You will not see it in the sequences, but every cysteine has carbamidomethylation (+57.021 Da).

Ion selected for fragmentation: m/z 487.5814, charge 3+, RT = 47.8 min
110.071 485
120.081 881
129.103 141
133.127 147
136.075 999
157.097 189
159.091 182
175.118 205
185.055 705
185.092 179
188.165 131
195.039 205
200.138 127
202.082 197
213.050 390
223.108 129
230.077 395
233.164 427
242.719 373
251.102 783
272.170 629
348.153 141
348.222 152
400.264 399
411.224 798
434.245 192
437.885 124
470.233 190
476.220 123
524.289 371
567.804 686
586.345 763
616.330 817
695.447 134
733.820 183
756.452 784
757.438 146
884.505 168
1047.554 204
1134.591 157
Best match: DNPSYQGIWKPR (confident, 99%)
Mods: none
Calculated monoisotopic mass: 1459.7208 Da
Mass error: +1.1 ppm
Intensity explained: 66%
Bond coverage: 9 of 11
Organism: Homo sapiens
Order not shown by the fragments: D1-N2, G7-I8
Marked peaks:
110.071 485 n/a
120.081 881 n/a
129.103 141 n/a
133.127 147 n/a
136.075 999 Y immonium
157.097 189 int(PS-28)
159.091 182 W immonium
175.118 205 y1
185.055 705 n/a
185.092 179 int(PS)
188.165 131 n/a
195.039 205 n/a
200.138 127 n/a
202.082 197 a2
213.050 390 b2-17
223.108 129 int(SY-28)
230.077 395 b2
233.164 427 n/a
242.719 373 n/a
251.102 783 int(SY)
272.170 629 y2
348.153 141 int(PSY)
348.222 152 n/a
400.264 399 y3
411.224 798 y10^3
434.245 192 y7-17^2
437.885 124 n/a
470.233 190 n/a
476.220 123 n/a
524.289 371 y8^2
567.804 686 y9^2
586.345 763 y4
616.330 817 y10^2
695.447 134 n/a
733.820 183 n/a
756.452 784 y6
757.438 146 n/a
884.505 168 y7
1047.554 204 n/a
1134.591 157 y9

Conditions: The analysed material came from Homo sapiens. The sample: strain: HCA2-hTert; material: primary fibroblasts; genotype: wild type; treatment: heavy SILAC labeling (13C6 Arg, 13C6 Lys); time: 4 days of labeling; medium: SILAC MEM with 15% dialyzed FBS; setting: confluent quiescent culture; fraction: 7. Dissociation method: HCD.